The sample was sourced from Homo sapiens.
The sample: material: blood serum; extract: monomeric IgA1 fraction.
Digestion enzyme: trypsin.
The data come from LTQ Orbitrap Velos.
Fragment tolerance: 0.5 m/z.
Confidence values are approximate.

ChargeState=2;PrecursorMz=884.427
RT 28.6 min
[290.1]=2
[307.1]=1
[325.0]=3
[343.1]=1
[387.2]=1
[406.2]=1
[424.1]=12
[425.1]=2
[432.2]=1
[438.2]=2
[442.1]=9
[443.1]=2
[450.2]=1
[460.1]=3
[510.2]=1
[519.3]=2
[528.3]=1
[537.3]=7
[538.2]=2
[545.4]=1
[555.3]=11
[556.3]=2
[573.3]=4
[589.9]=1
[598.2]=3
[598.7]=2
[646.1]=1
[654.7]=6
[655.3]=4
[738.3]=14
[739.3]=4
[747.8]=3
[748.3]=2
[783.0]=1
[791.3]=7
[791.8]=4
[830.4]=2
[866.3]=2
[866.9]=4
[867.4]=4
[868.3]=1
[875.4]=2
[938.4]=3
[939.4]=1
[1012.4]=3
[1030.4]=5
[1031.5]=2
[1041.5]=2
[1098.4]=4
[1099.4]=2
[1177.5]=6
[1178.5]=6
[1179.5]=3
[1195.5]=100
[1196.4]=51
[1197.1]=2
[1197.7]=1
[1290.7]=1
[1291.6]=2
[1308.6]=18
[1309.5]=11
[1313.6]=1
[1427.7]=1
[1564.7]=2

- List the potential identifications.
  SVSSVLPGCAEPWNHGK - confident

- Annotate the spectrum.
  438.2 [y4-NH3], 442.1 [b5-H2O], 443.1 [b5-H2O iso1], 460.1 [b5], 555.3 [b6-H2O], 573.3 [b6], 598.2 [y11++], 654.7 [y12++], 738.3 [y6], 739.3 [y6 iso1], 747.8 [y14++], 791.3 [y15++], 830.4 [b9], 867.4 [y7], 868.3 [y7 iso1], 875.4 [p-H2O++], 938.4 [y8], 939.4 [y8 iso1], 1012.4 [b11-H2O], 1030.4 [b11], 1031.5 [b11 iso1], 1041.5 [y9], 1098.4 [y10], 1099.4 [y10 iso1], 1177.5 [y11-H2O], 1178.5 [y11-NH3], 1179.5 [y11-NH3 iso1], 1195.5 [y11], 1196.4 [y11 iso1], 1291.6 [y12-NH3], 1308.6 [y12], 1309.5 [y12 iso1], 1313.6 [b13]

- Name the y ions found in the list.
  y6, y7, y8, y9, y10, y11, y12, y14 and y15.

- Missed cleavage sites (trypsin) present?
  None.

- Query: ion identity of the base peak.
  m/z 1195.5 is identified as y11, representing the last 11 residues (PGCAEPWNHGK), charge 1+.